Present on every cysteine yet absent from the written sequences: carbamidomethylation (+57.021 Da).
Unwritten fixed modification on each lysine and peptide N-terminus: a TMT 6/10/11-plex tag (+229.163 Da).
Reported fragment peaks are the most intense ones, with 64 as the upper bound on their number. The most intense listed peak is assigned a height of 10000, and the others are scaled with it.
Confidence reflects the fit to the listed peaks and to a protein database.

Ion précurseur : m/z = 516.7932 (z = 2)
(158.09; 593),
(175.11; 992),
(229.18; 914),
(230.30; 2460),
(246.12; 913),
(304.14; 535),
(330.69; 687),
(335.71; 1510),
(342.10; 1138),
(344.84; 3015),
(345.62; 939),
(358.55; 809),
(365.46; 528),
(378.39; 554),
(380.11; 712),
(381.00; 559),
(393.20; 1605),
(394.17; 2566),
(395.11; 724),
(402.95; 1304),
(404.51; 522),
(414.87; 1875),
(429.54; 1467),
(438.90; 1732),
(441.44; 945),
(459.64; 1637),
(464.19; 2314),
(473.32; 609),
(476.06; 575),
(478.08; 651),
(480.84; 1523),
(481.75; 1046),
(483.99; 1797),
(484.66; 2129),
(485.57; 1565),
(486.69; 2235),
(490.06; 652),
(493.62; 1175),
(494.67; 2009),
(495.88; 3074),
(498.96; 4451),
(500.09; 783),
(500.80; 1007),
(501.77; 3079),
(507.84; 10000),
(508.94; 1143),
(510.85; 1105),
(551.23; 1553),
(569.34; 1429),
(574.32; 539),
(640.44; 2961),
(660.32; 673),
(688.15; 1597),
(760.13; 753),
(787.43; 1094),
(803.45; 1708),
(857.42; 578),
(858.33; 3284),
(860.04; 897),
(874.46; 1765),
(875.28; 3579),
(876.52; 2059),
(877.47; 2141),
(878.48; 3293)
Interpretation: YASHVAR
P(correct): 95%
Chemical formula: C43[13C]4H74N13[15N]O12
Calculated monoisotopic mass: 1031.5715 Da
Precursor error: +0.3 ppm
Cleavages seen: 6 of 6
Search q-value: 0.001
Taxon: Paratrimastix pyriformis
Neutral mass: 1031.572 Da
What each peak is:
158.09,y1-NH3
175.11,y1
246.12,y2
344.84,b4^2 or y3
393.20,b1
464.19,b2
507.84,prec-H2O^2
551.23,b3
569.34,y5
640.44,y6
660.32,a4
688.15,b4
787.43,b5
858.33,b6

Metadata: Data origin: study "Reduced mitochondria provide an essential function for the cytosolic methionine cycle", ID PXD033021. Derived from Paratrimastix pyriformis. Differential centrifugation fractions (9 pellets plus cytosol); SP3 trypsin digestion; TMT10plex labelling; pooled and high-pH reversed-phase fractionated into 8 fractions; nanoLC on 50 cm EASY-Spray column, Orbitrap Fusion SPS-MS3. The sample: material: cells; tmt channels: differential centrifugation subcellular fractions (LOPIT). The peptides come from proteins digested with trypsin. Instrument used: Orbitrap Fusion. Fragmentation used: CID. Fragment masses are of low resolution, good to about 0.5 m/z.